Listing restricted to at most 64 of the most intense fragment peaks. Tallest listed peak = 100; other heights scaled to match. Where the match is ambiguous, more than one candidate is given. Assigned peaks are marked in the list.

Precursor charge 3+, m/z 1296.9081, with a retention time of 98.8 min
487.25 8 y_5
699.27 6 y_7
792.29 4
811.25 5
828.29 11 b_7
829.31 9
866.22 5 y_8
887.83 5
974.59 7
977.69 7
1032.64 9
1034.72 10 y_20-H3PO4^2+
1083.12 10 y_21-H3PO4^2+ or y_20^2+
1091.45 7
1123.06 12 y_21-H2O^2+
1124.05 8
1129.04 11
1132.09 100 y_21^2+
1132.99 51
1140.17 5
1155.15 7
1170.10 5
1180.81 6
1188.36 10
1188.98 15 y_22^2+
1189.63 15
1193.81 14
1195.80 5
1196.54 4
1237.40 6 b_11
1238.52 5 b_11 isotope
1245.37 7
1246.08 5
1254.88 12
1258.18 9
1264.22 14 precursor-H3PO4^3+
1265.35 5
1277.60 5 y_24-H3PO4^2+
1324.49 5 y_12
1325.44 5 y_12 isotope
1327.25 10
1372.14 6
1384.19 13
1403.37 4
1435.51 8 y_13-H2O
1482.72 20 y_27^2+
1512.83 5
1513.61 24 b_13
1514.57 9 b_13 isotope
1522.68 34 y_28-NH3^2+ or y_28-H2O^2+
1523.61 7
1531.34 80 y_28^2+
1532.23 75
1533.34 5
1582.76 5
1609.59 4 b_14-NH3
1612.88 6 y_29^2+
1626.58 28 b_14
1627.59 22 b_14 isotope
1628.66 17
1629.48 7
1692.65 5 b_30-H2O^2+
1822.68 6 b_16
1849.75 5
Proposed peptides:
- ESGLDYYPPSQYLLPVLEQDGAENTQDS(ph)PDGPASR 0.85
Formula: C165H247N42O65P
Monoisotopic mass: 3887.7051 Da
Intensity explained: 54%
Backbone bonds with an ion: 11 of 34
Source protein: E3 ubiquitin-protein ligase LRSAM1 (Lrsam1, Q80ZI6)
Location: 207-241
Observed mass: 3887.702 Da
Order not shown by the fragments: E1-Y6, P9-Q11, Y12-L13, P15-V16, L17-E23, N24-D27, P29-D30, G31-R35

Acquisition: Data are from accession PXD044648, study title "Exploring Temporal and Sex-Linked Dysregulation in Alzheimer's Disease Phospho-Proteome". Source organism: Mus musculus. Hippocampus lysed in 2% SDS with protease/phosphatase inhibitors, FASP digestion with LysC/trypsin, C18 desalting, TiO2 phosphopeptide enrichment; 300 ng injected, randomized; NanoAcquity UPLC with Orbitrap Elite LC-MS/MS. Sample details: material: hippocampus; time: 9 months of age; extract: TiO2-enriched phosphopeptides. The peptides come from proteins digested with trypsin. MS instrument: LTQ Orbitrap Elite | fragmentation: CID. Low-resolution MS/MS; allow 0.5 m/z on fragment masses.